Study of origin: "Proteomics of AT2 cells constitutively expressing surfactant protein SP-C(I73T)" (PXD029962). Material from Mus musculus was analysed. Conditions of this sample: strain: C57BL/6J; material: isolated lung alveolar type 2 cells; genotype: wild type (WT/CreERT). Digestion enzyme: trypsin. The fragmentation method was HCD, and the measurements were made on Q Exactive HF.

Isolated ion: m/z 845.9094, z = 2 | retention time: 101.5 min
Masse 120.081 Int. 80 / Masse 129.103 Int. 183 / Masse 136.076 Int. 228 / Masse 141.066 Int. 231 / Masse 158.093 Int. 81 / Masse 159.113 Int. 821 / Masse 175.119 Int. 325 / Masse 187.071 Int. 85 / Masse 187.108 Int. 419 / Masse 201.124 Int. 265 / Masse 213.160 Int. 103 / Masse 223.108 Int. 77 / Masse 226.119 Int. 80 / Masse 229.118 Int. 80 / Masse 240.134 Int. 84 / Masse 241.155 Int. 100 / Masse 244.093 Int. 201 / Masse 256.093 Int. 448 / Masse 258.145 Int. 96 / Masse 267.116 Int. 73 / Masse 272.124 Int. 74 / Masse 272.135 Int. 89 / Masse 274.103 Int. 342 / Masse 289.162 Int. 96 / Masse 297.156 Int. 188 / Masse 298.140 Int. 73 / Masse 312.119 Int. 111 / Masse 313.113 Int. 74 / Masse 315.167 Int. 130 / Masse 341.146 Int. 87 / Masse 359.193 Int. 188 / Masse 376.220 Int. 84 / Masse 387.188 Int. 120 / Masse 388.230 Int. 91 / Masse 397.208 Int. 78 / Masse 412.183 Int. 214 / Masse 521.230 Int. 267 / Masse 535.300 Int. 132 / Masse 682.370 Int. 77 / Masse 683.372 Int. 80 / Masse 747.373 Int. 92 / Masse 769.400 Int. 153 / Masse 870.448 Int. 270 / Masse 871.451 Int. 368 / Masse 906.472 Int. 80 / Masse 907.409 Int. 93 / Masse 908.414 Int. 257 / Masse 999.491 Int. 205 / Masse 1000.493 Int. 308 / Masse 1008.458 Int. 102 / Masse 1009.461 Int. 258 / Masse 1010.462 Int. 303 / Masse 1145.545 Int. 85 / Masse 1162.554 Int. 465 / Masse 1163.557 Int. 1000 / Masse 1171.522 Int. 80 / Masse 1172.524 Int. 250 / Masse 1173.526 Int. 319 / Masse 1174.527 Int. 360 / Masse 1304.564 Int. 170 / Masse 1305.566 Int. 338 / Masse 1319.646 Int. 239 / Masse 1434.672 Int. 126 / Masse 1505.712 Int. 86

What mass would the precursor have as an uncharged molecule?
1689.804 Da, calculated as (m/z − 1.00728) × 2.

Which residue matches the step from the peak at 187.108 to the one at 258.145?
The match is alanine (A): gap 71.037, residue mass 71.037.

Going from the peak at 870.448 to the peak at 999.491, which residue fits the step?
A residue mass of 129.043, that of glutamate (E), matches the observed gap of 129.043.

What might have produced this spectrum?
SVADGVYETSFFVNR
P(correct): 0.98

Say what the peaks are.
120.08 is immonium F; 136.08 is immonium Y; 158.09 is y1-NH3; 159.11 is a2; 175.12 is y1; 187.11 is b2; 240.13 is b3-H2O; 244.09 is internal-ADG; 258.15 is b3; 272.12 is internal-DGV; 272.14 is y2-NH3; 289.16 is y2; 388.23 is y3; 412.18 is b5-H2O; 535.30 is y4; 682.37 is y5; 769.40 is y6; 870.45 is y7; 999.49 is y8; 1162.55 is y9

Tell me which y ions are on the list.
y1, y2, y3, y4, y5, y6, y7, y8 and y9.

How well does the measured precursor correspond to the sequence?
The calculated value is m/z 845.9072, and the resulting error is +2.6 ppm.

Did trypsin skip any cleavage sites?
None.